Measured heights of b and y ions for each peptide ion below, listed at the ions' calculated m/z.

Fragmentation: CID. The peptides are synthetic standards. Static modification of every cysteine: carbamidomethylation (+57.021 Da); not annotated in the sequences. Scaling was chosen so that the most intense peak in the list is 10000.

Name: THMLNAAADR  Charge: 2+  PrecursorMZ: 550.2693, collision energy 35
175.119   294 = y1
239.114   4316 = b2
252.132   43 = y5 2+
290.146   184 = y2
299.144   9 = b5 2+
309.154   20 = y6 2+
361.183   472 = y3
370.154   3137 = b3
370.181   3137 = b7 2+
431.216   60 = y8 2+
432.220   830 = y4
463.213   22 = b9 2+
483.238   1047 = b4
499.745   1808 = y9 2+
503.257   889 = y5
597.281   393 = b5
617.300   2395 = y6
668.318   488 = b6
730.384   4434 = y7
739.356   407 = b7
810.393   196 = b8
861.425   10000 = y8
925.420   693 = b9
998.484   7 = y9

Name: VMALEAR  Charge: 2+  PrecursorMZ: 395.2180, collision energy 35
175.119   147 = y1
231.116   3147 = b2
244.645   48 = y4 2+
246.156   425 = y2
280.164   98 = y5 2+
302.153   900 = b3
345.684   369 = y6 2+
375.199   1003 = y3
415.237   308 = b4
488.283   1410 = y4
544.280   197 = b5
559.320   10000 = y5
615.317   52 = b6
690.360   549 = y6

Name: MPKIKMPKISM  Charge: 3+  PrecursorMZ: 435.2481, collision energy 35
150.058   160 = y1
179.101   5 = b3 2+
229.101   86 = b2
237.090   154 = y2
288.165   695 = y5 2+
299.691   338 = b5 2+
350.174   118 = y3
353.685   743 = y6 2+
357.195   146 = b3
365.211   1075 = b6 2+
413.738   853 = b7 2+
470.280   202 = b4
474.274   61 = y8 2+
477.785   164 = b8 2+
478.269   164 = y4
534.327   333 = b9 2+
538.322   534 = y9 2+
575.322   1794 = y5
577.843   817 = b10 2+
586.848   10000 = y10 2+
598.375   775 = b5
706.363   183 = y6
729.415   94 = b6
826.468   3 = b7
834.458   34 = y7
947.542   95 = y8
1075.637   2 = y9

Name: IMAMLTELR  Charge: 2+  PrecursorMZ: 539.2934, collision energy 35
175.119   170 = y1
245.132   2185 = b2
288.203   697 = y2
316.169   1293 = b3
316.192   1293 = y5 2+
381.713   29 = y6 2+
417.231   1065 = y7 2+
417.246   1065 = y3
447.209   1174 = b4
482.751   450 = y8 2+
518.293   3127 = y4
560.294   1309 = b5
631.377   2642 = y5
661.341   363 = b6
762.418   1945 = y6
790.384   363 = b7
833.455   10000 = y7
903.468   228 = b8
964.495   577 = y8

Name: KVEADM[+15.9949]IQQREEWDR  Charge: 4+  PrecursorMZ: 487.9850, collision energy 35
175.119   435 = y1
179.110   12 = b3 2+
228.171   184 = b2
238.616   97 = y3 2+
272.142   192 = b5 2+
290.146   240 = y2
297.475   43 = y6 3+
303.138   153 = y4 2+
340.162   218 = y7 3+
345.660   3296 = b6 2+
357.213   583 = b3
367.659   103 = y5 2+
382.848   1031 = y8 3+
402.202   1041 = b7 2+
405.877   354 = b10 3+
420.542   1473 = y9 3+
428.250   442 = b4
445.709   982 = y6 2+
466.231   2581 = b8 2+
469.554   1941 = y10 3+
476.225   2505 = y3
491.905   37 = b12 3+
509.739   4668 = y7 2+
530.261   431 = b9 2+
531.576   531 = y12 3+
543.277   1589 = b5
553.931   309 = b13 3+
573.768   10000 = y8 2+
574.590   9614 = y13 3+
592.274   57 = b14 3+
605.268   380 = y4
607.613   623 = y14 3+
608.311   466 = b10 2+
630.310   6431 = y9 2+
672.832   386 = b11 2+
690.313   3987 = b6
734.310   231 = y5
737.354   404 = b12 2+
761.341   61 = y11 2+
803.397   579 = b7
830.393   53 = b13 2+
861.381   2 = y13 2+
890.411   10 = y6
931.455   79 = b8

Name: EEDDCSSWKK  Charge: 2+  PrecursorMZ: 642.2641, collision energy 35
259.092   953 = b2
275.208   1133 = y2
318.179   92 = y5 2+
374.119   633 = b3
398.195   3269 = y6 2+
455.708   5410 = y7 2+
461.287   1401 = y3
489.146   1249 = b4
513.221   8145 = y8 2+
548.319   1755 = y4
569.211   2756 = b9 2+
577.743   5020 = y9 2+
635.351   3901 = y5
649.177   376 = b5
736.209   426 = b6
795.382   10000 = y6
823.241   345 = b7
910.409   4072 = y7
1009.320   1024 = b8
1025.436   4502 = y8
1137.415   2095 = b9
1154.478   603 = y9

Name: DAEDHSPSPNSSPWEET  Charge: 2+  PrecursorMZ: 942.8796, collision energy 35
378.151   801 = y3
420.162   170 = b8 2+
568.200   1631 = b5
655.232   774 = b6
661.268   10000 = b13 2+
661.283   10000 = y5
748.315   2534 = y6
818.829   4631 = b15 2+
835.347   4651 = y7
839.317   5278 = b8
849.848   1849 = y15 2+
885.366   1667 = y16 2+
936.369   421 = b9
1046.443   5195 = y9
1050.412   1204 = b10
1137.444   1816 = b11
1224.476   6084 = b12
1230.527   180 = y11
1317.559   875 = y12
1507.608   621 = b14
1636.651   400 = b15

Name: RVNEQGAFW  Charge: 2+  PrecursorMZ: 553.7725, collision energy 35
205.097   3972 = y1
250.135   226 = b4 2+
256.177   108 = b2
314.164   57 = b5 2+
352.166   5371 = y2
370.220   285 = b3
378.193   193 = b7 2+
423.203   363 = y3
451.728   1626 = b8 2+
480.224   816 = y4
499.262   713 = b4
608.283   491 = y5
627.321   977 = b5
684.342   438 = b6
737.325   228 = y6
755.379   6108 = b7
851.368   143 = y7
902.448   10000 = b8
950.437   21 = y8

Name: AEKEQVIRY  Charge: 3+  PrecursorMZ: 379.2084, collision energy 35
165.095   79 = b3 2+
182.081   203 = y1
201.087   1577 = b2
226.137   396 = y3 2+
229.616   88 = b4 2+
275.671   682 = y4 2+
293.645   602 = b5 2+
329.182   3474 = b3
338.182   1132 = y2
343.179   1257 = b6 2+
399.721   57 = b7 2+
451.266   6387 = y3
458.225   199 = b4
468.269   10000 = y7 2+
477.772   471 = b8 2+
532.790   5532 = y8 2+
550.335   1442 = y4
586.283   1333 = b5
678.393   65 = y5
685.352   352 = b6
807.436   200 = y6